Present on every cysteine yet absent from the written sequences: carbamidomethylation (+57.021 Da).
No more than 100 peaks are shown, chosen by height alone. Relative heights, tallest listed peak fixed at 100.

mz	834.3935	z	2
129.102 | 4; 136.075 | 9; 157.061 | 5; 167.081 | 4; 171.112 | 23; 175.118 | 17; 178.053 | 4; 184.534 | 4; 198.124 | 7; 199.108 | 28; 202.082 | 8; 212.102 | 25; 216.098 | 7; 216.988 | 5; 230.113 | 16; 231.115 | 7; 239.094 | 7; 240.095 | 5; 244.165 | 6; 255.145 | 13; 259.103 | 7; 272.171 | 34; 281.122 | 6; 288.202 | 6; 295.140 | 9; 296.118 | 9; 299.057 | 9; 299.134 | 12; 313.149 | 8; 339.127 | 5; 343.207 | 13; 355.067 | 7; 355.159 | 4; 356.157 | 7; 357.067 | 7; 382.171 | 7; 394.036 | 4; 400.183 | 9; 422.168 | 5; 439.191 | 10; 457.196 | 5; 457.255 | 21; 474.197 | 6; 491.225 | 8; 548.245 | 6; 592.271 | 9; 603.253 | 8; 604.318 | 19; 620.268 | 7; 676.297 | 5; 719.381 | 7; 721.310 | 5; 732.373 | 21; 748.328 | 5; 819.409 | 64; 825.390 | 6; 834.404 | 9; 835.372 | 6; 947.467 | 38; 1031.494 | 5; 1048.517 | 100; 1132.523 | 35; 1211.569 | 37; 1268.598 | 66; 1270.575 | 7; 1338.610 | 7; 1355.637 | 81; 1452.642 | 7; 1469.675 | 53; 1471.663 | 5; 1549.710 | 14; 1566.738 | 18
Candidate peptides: {"TPNSGYTQSQFNAPR": 0.99}
PTMs: none | Calculated mass: 1666.7699 Da | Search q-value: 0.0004 | Observed mass: 1666.772 Da | Peptide ends: one end was not made by the enzyme | Residues whose order the peaks leave open: none
Peak annotations: Imm-Y = 136.075, a2 = 171.112, y1 = 175.118, b2 = 199.108, int(NS) = 202.082, int(PN) = 212.102, int(QS) = 216.098, int(TQ) = 230.113, y2-NH3 = 255.145, int(NSG) = 259.103, y2 = 272.171, int(PNS-H2O) = 281.122, b3-H2O = 295.140, b3-NH3 = 296.118, int(PNS) = 299.134, b3 = 313.149, y3 = 343.207, int(PNSG) = 356.157, b4-H2O = 382.171, b4 = 400.183, int(NSGY) = 422.168, b5-H2O = 439.191, b5 = 457.196, y4 = 457.255, int(QSQF) = 491.225, a6 = 592.271, b6-NH3 = 603.253, y5 = 604.318, b6 = 620.268, b7 = 721.310, y6 = 732.373, y7 = 819.409, precursor-H2O 2+ = 825.390, y8 = 947.467, y9-NH3 = 1031.494, y9 = 1048.517, y10 = 1211.569, y11 = 1268.598, y12-NH3 = 1338.610, y12 = 1355.637, y13-NH3 = 1452.642, y13 = 1469.675, y14-NH3 = 1549.710, y14 = 1566.738

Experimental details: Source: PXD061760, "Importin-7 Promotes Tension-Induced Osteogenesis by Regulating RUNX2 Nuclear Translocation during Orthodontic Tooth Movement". The biological source of the sample is Rattus norvegicus. Experimental condition: material: bone marrow mesenchymal stem cells (lysate); pull-down: anti-IPO7 antibody; extract: immunoprecipitate. The peptides result from digestion with trypsin. Measured on Q Exactive. Fragment peaks have been charge-reduced to 1+ wherever their charge could be determined.